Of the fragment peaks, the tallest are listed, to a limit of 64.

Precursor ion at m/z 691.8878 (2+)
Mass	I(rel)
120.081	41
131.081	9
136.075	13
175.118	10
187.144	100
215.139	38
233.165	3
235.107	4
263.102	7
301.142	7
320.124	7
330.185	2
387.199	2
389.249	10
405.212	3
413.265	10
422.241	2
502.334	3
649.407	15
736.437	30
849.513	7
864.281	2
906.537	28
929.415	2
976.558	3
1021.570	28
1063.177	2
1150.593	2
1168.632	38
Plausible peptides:
#1 TLFDGLSFITIR - confident
Modifications: none
Chemical formula: C65H103N15O18
Intensity explained: 86%
Bond coverage: 9 of 11
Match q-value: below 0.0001
Order not fixed by the main ion series: T1-L2, T10-I11
Ion assignments: 175.118: y1, 389.249: y3, 502.334: y4, 649.407: y5, 736.437: y6, 849.513: y7, 906.537: y8, 1021.570: y9, 1168.632: y10, 215.139: b2, 187.144: a2, 235.107: internal-SF, 263.102: internal-FD, 320.124: internal-FDG, 405.212: internal-GLSF, 120.081: immonium F

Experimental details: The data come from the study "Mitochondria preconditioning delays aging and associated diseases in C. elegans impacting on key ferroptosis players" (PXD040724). The biological material was derived from Caenorhabditis elegans. Conditions of this sample: material: whole worms; extract: tryptic digest of worm lysate. enzyme=trypsin. Recorded on Q Exactive.